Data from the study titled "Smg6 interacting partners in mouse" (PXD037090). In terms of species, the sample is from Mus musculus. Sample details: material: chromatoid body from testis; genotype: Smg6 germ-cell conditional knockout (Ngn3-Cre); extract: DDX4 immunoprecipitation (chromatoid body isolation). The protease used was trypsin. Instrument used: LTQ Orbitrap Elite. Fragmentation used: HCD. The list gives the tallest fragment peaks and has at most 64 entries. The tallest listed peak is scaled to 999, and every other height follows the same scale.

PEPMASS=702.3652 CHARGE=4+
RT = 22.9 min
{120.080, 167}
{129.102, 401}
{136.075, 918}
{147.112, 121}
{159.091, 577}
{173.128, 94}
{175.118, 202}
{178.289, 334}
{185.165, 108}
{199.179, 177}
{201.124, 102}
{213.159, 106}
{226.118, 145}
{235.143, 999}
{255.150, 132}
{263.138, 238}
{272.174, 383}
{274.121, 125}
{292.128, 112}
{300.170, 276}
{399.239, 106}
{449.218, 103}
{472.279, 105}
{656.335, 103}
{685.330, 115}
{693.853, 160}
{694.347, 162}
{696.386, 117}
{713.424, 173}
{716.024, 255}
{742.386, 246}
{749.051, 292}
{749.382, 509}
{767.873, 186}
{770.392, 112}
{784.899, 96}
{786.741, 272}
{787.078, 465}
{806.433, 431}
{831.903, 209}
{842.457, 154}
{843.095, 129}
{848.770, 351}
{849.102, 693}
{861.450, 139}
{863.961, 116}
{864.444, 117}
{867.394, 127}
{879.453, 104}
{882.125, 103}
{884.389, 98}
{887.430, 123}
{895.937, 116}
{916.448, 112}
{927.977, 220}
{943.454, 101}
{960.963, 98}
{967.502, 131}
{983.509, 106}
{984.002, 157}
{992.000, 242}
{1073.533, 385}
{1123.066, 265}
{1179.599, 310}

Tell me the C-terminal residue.
That is arginine (R).

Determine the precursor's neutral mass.
The m/z less the proton mass (1.00728), all multiplied by 4, is 2805.432 Da.

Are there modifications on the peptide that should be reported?
Yes. Mods: carbamidomethylation on C14.

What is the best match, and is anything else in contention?
1. YVWLVYQQDKPLRC(cam)DEPILTNR | high

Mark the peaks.
235.143 = a2+ | 136.075 = immonium Y | 849.102 = y20+++ M+1 | 159.091 = immonium W | 749.382 = y18+++ M+1 | 787.078 = y19+++ M+1 | 806.433 = y13++ | 1073.533 = y17++ | 272.174 = int. WL-CO | 848.770 = y20+++ | 1179.599 = y19++ | 749.051 = y18+++ | 300.170 = int. WL | 786.741 = y19+++ | 1123.066 = y18++ | 716.024 = y17+++ | 742.386 = y12++ | 992.000 = y16++ | 263.138 = b2+ | 927.977 = y15++ | 175.118 = y1+ | 713.424 = y6+ | 693.853 = y11++ | 842.457 = y7+ | 292.128 = int. YQ | 916.448 = b14-H2O++ | 185.165 = int. LV-CO | 213.159 = int. LV | 399.239 = int. VWL | 449.218 = b3+

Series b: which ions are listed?
b2 and b3.

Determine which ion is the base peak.
It is a2+ at m/z 235.143: the first 2 residues (YV), charge 1+, minus CO.